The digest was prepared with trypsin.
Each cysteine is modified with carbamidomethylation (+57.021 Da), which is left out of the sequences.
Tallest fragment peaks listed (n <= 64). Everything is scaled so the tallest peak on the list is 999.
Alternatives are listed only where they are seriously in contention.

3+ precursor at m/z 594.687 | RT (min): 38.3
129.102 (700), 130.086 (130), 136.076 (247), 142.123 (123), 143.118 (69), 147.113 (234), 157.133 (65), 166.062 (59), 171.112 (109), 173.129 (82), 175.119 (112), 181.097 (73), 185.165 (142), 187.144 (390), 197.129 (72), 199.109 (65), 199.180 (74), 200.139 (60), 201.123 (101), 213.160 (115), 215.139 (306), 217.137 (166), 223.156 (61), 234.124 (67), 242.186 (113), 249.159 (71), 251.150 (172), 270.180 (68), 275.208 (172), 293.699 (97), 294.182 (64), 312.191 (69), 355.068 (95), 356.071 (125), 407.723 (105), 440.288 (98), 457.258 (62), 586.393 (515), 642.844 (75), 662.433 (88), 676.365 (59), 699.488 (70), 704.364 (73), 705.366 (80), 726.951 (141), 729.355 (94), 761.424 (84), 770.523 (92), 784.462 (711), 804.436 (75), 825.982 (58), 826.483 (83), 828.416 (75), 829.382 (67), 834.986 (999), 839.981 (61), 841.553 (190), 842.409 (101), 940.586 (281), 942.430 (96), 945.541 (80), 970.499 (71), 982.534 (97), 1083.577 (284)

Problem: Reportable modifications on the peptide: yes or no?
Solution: No modification to report.

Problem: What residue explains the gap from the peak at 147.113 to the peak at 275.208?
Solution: Between the peaks lies a gap of 128.095, matching lysine (K), for which the residue mass is 128.095.

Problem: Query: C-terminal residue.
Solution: Lysine, symbol K.

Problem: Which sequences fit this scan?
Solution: ITDENRLVAALPTIKK
Confidence in the match: 99%

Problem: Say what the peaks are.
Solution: {"129.102": "y1-H2O+", "130.086": "y1-NH3+", "143.118": "internal VA-CO", "147.113": "y1+", "171.112": "internal VA", "181.097": "internal PT-H2O", "185.165": "internal LV-CO", "187.144": "a2+", "197.129": "b2-H2O+", "199.109": "internal PT", "213.160": "internal LV", "215.139": "b2+", "242.186": "internal IK", "275.208": "y2+", "293.699": "y5++", "294.182": "internal LPT-H2O", "312.191": "internal LPT", "440.288": "internal PTIK", "586.393": "y5+", "662.433": "y12++", "726.951": "y13++", "729.355": "b6+", "770.523": "y7+", "784.462": "y14++", "825.982": "y15-H2O++", "826.483": "y15-NH3++", "834.986": "y15++", "841.553": "y8+", "1083.577": "b10+"}

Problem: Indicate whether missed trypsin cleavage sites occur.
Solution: Missed after R6 and K15; count 2.

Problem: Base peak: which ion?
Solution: The peak at m/z 834.986 is the ion y15++, which here means the last 15 residues (TDENRLVAALPTIKK), charge 2+.

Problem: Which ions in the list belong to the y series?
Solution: y1, y2, y5, y7, y8, y12, y13, y14 and y15.

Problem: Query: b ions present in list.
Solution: b2, b6 and b10.